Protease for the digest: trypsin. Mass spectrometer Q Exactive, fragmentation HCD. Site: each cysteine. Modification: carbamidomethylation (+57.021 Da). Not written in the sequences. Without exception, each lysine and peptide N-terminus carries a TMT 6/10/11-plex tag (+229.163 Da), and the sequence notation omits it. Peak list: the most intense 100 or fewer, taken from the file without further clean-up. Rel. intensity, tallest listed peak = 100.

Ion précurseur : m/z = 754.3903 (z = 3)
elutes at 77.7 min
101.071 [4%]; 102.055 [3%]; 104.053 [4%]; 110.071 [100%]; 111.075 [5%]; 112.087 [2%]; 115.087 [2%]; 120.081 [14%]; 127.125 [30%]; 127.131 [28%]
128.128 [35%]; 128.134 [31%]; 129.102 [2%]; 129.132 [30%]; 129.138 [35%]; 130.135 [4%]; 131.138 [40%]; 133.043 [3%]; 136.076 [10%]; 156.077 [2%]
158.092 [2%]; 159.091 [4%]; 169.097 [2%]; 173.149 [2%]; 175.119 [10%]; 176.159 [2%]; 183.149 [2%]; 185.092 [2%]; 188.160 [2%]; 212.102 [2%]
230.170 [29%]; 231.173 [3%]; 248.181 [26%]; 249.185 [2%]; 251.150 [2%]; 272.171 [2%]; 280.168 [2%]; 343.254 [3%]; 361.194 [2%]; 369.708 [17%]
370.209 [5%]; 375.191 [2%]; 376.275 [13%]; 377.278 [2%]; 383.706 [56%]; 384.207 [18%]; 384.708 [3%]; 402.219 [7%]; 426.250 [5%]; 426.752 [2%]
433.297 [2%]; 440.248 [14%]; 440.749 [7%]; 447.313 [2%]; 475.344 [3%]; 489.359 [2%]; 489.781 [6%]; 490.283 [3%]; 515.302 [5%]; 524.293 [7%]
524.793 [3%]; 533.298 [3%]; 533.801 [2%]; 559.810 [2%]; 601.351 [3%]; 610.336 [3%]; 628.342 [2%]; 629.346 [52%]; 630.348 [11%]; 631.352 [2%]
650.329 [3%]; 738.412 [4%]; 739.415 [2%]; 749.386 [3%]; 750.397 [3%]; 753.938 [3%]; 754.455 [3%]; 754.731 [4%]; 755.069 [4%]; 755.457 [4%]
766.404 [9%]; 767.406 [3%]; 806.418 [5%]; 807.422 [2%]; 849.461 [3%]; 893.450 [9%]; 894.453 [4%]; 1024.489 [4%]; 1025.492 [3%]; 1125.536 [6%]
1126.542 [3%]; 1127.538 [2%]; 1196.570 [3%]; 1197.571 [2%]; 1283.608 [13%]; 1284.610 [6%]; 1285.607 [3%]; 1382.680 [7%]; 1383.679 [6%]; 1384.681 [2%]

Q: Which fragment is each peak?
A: 175.119: y1 +R, 650.329: y5, 806.418: y7 +GV, 893.450: y8 +S, 1024.489: y9 +M, 1125.536: y10 +T, 1196.570: y11 +A, 1283.608: y12 +S, 1382.680: y13 +V, 402.219: b2 +GD, 515.302: b3 +L, 629.346: b4 +N, 766.404: b5 +H, 383.706: b5++, 440.248: b6++ +L, 489.781: b7++ +V, 533.298: b8++ +S, 158.092: y1-NH3, 375.191: b5-NH3++, 524.293: b8-H2O++, 559.810: b9-H2O++, 610.336: b10-H2O++, 601.351: a4, 738.412: a5, 251.150: int HL, 104.053: imm M, 110.071: imm H, 112.087: imm R-NH3, 133.043: imm C(cam), 230.170: tag ion, 127.125: tag reporter, 127.131: tag reporter, 128.128: tag reporter, 128.134: tag reporter, 129.132: tag reporter, 129.138: tag reporter, 130.135: tag reporter, 131.138: tag reporter, 111.075: imm H 13C, 231.173: tag ion 13C, 384.207: b5++ 13C, 384.708: b5++ 13C2, 440.749: b6++ 13C, 490.283: b7++ 13C, 524.793: b8-H2O++ 13C, 533.801: b8++ 13C, 630.348: b4 13C, 631.352: b4 13C2, 739.415: a5 13C, 767.406: b5 13C, 807.422: y7 13C, 894.453: y8 13C, 1025.492: y9 13C, 1126.542: y10 13C, 1127.538: y10 13C2, 1197.571: y11 13C, 1284.610: y12 13C, 1285.607: y12 13C2, 1383.679: y13 13C, 1384.681: y13 13C2

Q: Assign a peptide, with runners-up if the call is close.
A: GDLNHLVSATMSGVTTCLR 99%

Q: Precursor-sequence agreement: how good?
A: Theory gives m/z 754.3908; the error is then -0.7 ppm.